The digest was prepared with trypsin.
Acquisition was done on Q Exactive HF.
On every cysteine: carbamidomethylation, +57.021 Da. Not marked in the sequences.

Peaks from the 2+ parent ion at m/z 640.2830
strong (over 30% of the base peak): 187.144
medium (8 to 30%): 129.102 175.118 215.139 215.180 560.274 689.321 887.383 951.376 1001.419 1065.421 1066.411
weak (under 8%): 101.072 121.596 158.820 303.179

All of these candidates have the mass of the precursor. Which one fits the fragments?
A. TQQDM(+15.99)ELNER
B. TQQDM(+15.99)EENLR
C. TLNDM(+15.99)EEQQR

Answer: C
Matched b and y fragment ions: 1 for A, 1 for B and 7 for C.

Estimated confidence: 0.99
Peak labels: 101.072 imm. Q; 175.118 y1; 187.144 a2; 215.139 b2; 303.179 y2; 560.274 y4; 689.321 y5; 887.383 y7-CH4SO; 951.376 y7; 1001.419 y8-CH4SO; 1065.421 y8